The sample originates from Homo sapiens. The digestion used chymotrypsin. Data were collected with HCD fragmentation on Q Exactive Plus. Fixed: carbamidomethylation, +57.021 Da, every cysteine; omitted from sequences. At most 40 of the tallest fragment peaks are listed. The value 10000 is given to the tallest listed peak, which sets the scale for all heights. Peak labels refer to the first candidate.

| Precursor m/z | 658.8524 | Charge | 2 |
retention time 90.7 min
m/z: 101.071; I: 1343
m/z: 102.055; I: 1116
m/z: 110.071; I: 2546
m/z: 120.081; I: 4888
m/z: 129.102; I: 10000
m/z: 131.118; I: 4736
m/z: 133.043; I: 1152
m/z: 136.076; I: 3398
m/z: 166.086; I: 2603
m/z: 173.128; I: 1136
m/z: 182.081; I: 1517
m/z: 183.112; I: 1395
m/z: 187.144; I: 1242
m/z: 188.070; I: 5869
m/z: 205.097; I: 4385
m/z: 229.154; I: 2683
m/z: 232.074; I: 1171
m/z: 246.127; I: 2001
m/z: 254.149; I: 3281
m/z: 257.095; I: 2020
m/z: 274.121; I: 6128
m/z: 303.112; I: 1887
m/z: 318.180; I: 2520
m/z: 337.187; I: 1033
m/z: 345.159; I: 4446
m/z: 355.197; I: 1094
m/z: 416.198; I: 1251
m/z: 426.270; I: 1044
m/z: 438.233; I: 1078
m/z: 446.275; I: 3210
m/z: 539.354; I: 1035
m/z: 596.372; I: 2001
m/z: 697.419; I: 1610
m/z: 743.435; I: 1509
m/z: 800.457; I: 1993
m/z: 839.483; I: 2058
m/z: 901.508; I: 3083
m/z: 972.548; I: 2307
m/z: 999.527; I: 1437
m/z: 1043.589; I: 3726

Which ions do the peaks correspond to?
ion	m/z
y1	205.097
y2	318.180
y3	446.275
y6	743.435
y7	800.457
y8	901.508
y9	972.548
y10	1043.589
b2	274.121
b3	345.159
b4	416.198
b10	999.527
a2	246.127
int. CAA	303.112
int. GPSI	355.197
int. PSIK	426.270
int. PSIKI	539.354
immonium C(cam)	133.043

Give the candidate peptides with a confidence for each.
* LCAATGPSIKIW (confidence 0.99)

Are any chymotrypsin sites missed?
Total missed: 1 (after L1).

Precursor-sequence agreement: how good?
The m/z should be 658.8552 in theory, so the error is -4.2 ppm.

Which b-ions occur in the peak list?
b2, b3, b4 and b10.